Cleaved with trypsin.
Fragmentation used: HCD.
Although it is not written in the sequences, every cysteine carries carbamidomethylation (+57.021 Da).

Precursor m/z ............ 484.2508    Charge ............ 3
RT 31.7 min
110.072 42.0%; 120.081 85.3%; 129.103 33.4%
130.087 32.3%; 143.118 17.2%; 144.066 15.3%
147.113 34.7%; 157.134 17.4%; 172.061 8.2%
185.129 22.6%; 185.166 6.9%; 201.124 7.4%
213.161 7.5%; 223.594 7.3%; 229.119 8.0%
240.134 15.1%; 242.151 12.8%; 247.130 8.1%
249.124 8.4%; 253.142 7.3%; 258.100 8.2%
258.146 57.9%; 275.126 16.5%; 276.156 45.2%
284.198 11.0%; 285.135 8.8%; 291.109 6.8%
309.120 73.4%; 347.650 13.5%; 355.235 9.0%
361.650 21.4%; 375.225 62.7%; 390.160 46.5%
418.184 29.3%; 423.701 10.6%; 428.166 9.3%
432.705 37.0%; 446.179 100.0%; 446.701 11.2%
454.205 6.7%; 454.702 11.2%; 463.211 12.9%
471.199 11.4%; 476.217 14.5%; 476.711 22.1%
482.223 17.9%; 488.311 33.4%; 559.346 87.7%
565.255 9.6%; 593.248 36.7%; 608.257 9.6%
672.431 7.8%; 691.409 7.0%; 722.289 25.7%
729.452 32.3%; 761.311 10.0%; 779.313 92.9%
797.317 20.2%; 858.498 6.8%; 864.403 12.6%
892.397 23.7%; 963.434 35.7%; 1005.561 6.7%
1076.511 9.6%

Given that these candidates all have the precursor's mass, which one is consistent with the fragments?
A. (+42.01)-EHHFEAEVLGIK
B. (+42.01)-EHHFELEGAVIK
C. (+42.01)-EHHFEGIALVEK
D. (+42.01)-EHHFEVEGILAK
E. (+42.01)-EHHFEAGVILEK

C
Per candidate, the matched b and y ions number 11 for A, 12 for B, 23 for C, 11 for D and 12 for E.

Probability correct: 99%
Fragment annotation: 147.11 (y_1), 276.16 (y_2), 375.23 (y_3), 488.31 (y_4), 559.35 (y_5), 672.43 (y_6), 729.45 (y_7), 858.50 (y_8), 1005.56 (y_9), 172.06 (b_1), 309.12 (b_2), 446.18 (b_3), 223.59 (b_3(2+)), 593.25 (b_4), 722.29 (b_5), 361.65 (b_5(2+)), 779.31 (b_6), 390.16 (b_6(2+)), 892.40 (b_7), 446.70 (b_7(2+)), 963.43 (b_8), 482.22 (b_8(2+)), 1076.51 (b_9), 129.10 (y_1-18), 130.09 (y_1-17), 258.15 (y_2-18), 291.11 (b_2-18), 428.17 (b_3-18), 144.07 (a_1), 418.18 (a_3), 565.26 (a_4), 864.40 (a_7), 157.13 (IA-28 internal), 185.13 (IA internal), 185.17 (LV-28 internal), 201.12 (VE-28 internal), 213.16 (LV internal), 229.12 (VE internal), 242.15 (GIA internal), 247.13 (HH-28 internal), 275.13 (HH internal), 284.20 (ALV internal), 285.14 (HF internal), 355.24 (GIAL internal), 471.20 (HFEG internal), 110.07 (immonium H), 120.08 (immonium F)